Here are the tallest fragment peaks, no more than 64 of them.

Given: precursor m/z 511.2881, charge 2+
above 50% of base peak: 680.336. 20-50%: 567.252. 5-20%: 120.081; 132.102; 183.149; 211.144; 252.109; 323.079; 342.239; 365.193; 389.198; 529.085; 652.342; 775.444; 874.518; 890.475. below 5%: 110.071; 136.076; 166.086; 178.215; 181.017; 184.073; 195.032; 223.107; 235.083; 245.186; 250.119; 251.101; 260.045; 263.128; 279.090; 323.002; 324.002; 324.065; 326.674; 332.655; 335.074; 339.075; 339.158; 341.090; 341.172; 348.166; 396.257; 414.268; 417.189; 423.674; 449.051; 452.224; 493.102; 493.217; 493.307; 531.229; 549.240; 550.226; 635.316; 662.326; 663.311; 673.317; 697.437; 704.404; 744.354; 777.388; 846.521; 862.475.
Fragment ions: y1 (132.102), y2 (245.186), y3 (342.239), b2 (252.109), b3 (365.193), b4 (452.224), b5 (567.252), b6 (680.336), b7 (777.388), b7 2+ (389.198), b8 (890.475), b2-NH3 (235.083), b3-NH3 (348.166), b5-H2O (549.240), b5-NH3 (550.226), b6-H2O (662.326), b6-NH3 (663.311), a6 (652.342), a8 (862.475), int(LP-CO) (183.149), int(LP) (211.144), H immonium (110.071)
Best hit: NHISDLPLL (prob. 0.99)
Modified residues: none
Chemical formula: C46H76N12O14
Intensity explained: 69%
Bonds covered: 7 of 8
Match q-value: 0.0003
Protein's organism: Homo sapiens
Neutral mass: 1020.562 Da
Order not fixed by the main ion series: N1-H2

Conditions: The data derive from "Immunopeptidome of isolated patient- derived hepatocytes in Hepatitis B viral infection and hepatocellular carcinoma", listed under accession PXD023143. Sample source (organism): Homo sapiens. Recorded for this sample: extract: HLA-I bound peptides (immunoprecipitation). Take into account that no protease digestion was applied to these peptides. Mass spectrometer: Orbitrap Fusion Lumos. Fragmentation method: HCD.